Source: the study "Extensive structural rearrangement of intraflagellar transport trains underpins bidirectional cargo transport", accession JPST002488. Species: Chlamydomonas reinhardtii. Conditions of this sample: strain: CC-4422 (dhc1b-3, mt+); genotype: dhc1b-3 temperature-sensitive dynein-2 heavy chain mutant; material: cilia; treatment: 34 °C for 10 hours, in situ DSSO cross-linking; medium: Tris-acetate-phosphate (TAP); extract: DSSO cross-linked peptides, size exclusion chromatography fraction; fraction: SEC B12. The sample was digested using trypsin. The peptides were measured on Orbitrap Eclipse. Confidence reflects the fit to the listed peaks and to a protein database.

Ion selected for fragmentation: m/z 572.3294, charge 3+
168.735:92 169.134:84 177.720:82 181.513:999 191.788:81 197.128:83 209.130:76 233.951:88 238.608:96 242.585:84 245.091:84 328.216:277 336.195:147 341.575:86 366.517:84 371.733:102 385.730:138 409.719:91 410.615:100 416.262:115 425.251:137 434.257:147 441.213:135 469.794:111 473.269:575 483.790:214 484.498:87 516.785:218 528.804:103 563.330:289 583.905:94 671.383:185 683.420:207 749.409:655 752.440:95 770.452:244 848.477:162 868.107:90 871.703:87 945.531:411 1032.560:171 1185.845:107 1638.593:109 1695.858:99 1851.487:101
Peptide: RKLDAVSPVWFQIR
Confidence: 90%
Modifications: none
Elemental formula: C80H127N23O19
Explained intensity: 50%
Protein's organism: Chlamydomonas reinhardtii
Residues whose order the peaks leave open: R1-V6, Q12-R14
Ion assignments: int. PV-CO 169.134 | int. PV 197.128 | b7^2 385.730 | y3 416.262 | b8-H2O^2 425.251 | b8^2 434.257 | y7^2 473.269 | b9^2 483.790 | y8^2 516.785 | y4 563.330 | b6 683.420 | y5 749.409 | b7-H2O 752.440 | b7 770.452 | y6 848.477 | y7 945.531 | y8 1032.560